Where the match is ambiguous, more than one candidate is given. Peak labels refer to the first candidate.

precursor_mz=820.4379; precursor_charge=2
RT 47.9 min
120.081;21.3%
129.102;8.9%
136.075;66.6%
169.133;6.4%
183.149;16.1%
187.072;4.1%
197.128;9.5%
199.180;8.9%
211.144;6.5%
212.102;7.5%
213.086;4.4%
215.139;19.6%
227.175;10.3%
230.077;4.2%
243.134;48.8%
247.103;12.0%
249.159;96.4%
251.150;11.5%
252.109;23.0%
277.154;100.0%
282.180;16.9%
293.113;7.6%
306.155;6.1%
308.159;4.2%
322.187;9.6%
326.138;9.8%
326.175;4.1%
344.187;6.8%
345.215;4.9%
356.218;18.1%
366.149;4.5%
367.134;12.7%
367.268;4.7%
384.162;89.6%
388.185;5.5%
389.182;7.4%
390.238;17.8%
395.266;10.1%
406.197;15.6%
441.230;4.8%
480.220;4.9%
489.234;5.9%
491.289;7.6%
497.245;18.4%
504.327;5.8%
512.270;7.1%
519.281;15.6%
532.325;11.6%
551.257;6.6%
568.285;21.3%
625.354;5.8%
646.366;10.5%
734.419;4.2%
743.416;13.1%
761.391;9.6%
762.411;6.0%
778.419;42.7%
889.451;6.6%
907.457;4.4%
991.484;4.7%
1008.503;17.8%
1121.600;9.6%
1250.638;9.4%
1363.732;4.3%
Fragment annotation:
247.103 y2
384.162 y3
497.245 y4
568.285 y5
778.419 y7
907.457 y8
1008.503 y9
1121.600 y10
1250.638 y11
1363.732 y12
277.154 b2
390.238 b3
519.281 b4
230.077 y2-NH3
366.149 y3-H2O
367.134 y3-NH3
480.220 y4-NH3
551.257 y5-NH3
761.391 y7-NH3
889.451 y8-H2O
991.484 y9-NH3
249.159 a2
491.289 a4
183.149 internal PI-CO
197.128 internal IT-H2O
199.180 internal LI-CO
211.144 internal PI
215.139 internal IT
227.175 internal LI
243.134 internal IE
251.150 internal IH
252.109 internal HN
282.180 internal PIA
322.187 internal AIH
356.218 internal LIE
395.266 internal PIAI
441.230 internal ITEP
532.325 internal PIAIH
646.366 internal PIAIHN
136.075 immonium Y
Possible identities:
#1 YLIEITEPIAIHNN, 0.99
PTMs: none; Formula: C75H118N18O23; Theoretical neutral mass: 1638.8617 Da; Mass error: -0.3 ppm; Share of listed intensity explained: 82%; Protein match: Aminopeptidase P (APP, A0A144A2H0); Species: Plasmodium falciparum

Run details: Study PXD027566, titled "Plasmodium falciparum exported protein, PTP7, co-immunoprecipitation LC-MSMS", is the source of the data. Taxon: Plasmodium falciparum 3D7. Conditions of this sample: material: infected red blood cells, mid-trophozoite stage; genotype: PTP7-GFP endogenous tag; treatment: GFP-Trap pull-down of PTP7-GFP; time: mid-trophozoite stage; medium: RPMI 1640 with human serum and AlbuMAX II, human red blood cells; extract: co-immunoprecipitation eluate (GFP-Trap). Protein cleavage by trypsin. The data come from Q Exactive HF.